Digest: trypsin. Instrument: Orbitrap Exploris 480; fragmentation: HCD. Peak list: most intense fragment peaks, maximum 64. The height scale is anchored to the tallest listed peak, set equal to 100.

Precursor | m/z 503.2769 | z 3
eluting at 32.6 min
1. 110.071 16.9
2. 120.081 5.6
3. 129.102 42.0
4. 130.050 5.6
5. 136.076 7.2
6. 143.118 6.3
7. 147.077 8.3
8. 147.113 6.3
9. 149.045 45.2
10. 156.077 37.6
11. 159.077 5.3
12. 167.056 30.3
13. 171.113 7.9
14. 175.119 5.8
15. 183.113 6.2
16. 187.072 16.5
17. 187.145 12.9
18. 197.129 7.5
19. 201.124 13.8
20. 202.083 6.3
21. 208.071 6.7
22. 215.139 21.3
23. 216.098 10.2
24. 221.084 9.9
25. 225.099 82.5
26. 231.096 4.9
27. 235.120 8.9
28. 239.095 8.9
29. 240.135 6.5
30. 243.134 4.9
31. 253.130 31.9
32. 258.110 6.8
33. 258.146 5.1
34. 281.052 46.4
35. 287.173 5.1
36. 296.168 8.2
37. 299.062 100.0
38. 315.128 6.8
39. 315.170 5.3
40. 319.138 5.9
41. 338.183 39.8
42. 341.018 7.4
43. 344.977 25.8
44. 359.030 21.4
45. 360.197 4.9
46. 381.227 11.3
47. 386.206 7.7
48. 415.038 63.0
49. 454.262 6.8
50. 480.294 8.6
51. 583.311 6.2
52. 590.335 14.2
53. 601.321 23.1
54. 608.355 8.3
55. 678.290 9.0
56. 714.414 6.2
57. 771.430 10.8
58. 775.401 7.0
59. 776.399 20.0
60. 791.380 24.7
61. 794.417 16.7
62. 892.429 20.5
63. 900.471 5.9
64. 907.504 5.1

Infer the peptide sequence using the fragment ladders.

At charge 3+, a precursor m/z of 503.2769 gives a neutral mass of 1506.809 Da.

Start at 19.018 (water plus a proton) and follow the y series from the C-terminus:
y1 156.077: +137.059 = H
y2 253.130: +97.053 = P
y3 381.227: +128.097 = K
y4 480.294: +99.067 = V
y5 608.355: +128.061 = Q
y? 794.417: +186.062 = perhaps W, or A + D, or E + G (order unknown)
y? 907.504: +113.087 = L/I
Taking the last y ion from MH+ leaves 600.31 = a stretch that the mass alone does not identify

We read the b series from the N-terminus, starting from a proton (1.007):
b2 258.146: +257.139 = perhaps E + K, or R + T (order unknown)
b? 601.321: +343.175 = a stretch that the mass alone does not identify
b? 714.414: +113.093 = L/I
b? 771.430: +57.016 = G
b? 900.471: +129.041 = E

What the steps support is <257.139><343.175>LGEQVKPH; they leave the rest open. Leu and Ile weigh the same, so both are written L.

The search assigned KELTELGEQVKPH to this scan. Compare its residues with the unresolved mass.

KE weighs 257.138, for the gap of 257.139.
LTE weighs 343.174, for the gap of 343.175.
Whole peptide: calculated 1506.804 Da, measured 1506.809.

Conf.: very strong
Ions assigned: y1 156.08, y2 253.13, b5 601.32, y7-18 776.40, H immonium 110.07, y7 794.42, y3 381.23, b7 771.43, y2-18 235.12, y4 480.29, y5 608.36, y5-17^2 296.17, y8^2 454.26, b2-18 240.14, b6 714.41, b5-18 583.31, b8 900.47, y8 907.50, b2 258.15, y6-18^2 360.20